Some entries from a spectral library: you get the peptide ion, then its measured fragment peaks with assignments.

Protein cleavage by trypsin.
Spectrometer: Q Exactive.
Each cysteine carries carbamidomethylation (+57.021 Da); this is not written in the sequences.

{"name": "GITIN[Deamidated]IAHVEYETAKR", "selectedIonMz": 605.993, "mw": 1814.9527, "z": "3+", "masses": [143.117, 171.112, 175.118, 187.143, 199.179, 201.122, 215.137, 229.117, 231.111, 249.121, 272.158, 330.163, 566.786, 567.288, 591.327, 602.306, 658.846, 659.347, 716.361, 767.400, 772.904, 823.426, 896.445, 995.507, 1132.574, 1203.609], "heights": [1.00, 0.36, 0.44, 0.46, 0.09, 0.17, 0.18, 0.05, 0.08, 0.14, 0.09, 0.10, 0.16, 0.22, 0.18, 0.09, 0.09, 0.16, 0.80, 0.09, 0.17, 0.71, 0.27, 0.28, 0.09, 0.04], "ion": ["a2", "b2", "y1", "int(IT-CO)", "", "int(IN[Deamidated]-CO)", "int(IT)", "int(IN[Deamidated])", "", "", "b3", "int(TIN[Deamidated])", "y9 2+", "y9 2+ iso1", "", "y10 2+", "y11 2+", "", "y12 2+", "y6", "y13 2+", "y14 2+", "y7", "y8", "y9", "y10"]}
Assignment confidence: confident, 98%